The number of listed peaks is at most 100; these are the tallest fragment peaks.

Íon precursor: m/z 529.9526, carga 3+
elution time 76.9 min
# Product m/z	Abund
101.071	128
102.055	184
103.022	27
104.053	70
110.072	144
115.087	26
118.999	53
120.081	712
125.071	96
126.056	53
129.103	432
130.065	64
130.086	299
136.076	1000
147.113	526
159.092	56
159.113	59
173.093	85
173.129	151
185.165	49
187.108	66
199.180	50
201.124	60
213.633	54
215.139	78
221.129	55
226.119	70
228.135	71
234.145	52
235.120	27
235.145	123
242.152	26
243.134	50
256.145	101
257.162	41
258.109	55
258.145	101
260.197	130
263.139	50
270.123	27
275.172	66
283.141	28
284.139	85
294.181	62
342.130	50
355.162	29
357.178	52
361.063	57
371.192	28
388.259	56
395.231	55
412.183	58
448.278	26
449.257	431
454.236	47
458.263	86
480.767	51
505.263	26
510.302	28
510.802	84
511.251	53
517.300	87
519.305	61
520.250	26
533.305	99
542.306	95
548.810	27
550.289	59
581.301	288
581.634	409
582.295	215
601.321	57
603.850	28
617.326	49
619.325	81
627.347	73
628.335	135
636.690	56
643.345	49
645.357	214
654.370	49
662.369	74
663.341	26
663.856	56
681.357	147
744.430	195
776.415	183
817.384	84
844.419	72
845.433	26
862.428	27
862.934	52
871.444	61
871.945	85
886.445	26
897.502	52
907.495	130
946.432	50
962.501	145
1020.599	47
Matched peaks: [(147.113, "y1"), (275.172, "y2"), (388.259, "y3"), (517.300, "y4"), (645.357, "y5"), (744.430, "y6"), (907.495, "y7"), (283.141, "b3"), (412.183, "b4"), (511.251, "b5"), (582.295, "b6"), (681.357, "b7"), (844.419, "b8"), (129.103, "y1-H2O"), (130.086, "y1-NH3"), (257.162, "y2-H2O"), (258.145, "y2-NH3"), (627.347, "y5-H2O"), (628.335, "y5-NH3"), (663.341, "b7-H2O"), (355.162, "PQE internal"), (357.178, "QEV internal"), (371.192, "QEI internal"), (101.071, "immonium Q"), (102.055, "immonium E"), (136.076, "immonium Y")]
Best match: GPQEVAVYVQEIQK
Chance of being right: 0.99
PTMs: none | Chemical formula: C71H114N18O23 | Monoisotopic mass: 1586.8304 Da | Mass error: +3.5 ppm | Matched intensity: 41% | Bond coverage: 11 of 13 | Species: Mus musculus | Observed mass: 1586.836 Da | Order taken from the database: G1-Q3

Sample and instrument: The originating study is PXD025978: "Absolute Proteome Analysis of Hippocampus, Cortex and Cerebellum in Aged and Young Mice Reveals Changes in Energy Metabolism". The sample under study is from Mus musculus. Conditions of this sample: strain: C57BL/10J; extract: SDS lysate, MED FASP LysC and trypsin digest. Digestion was done with trypsin. The measurements used Q Exactive HF as the mass spectrometer and HCD for fragmentation.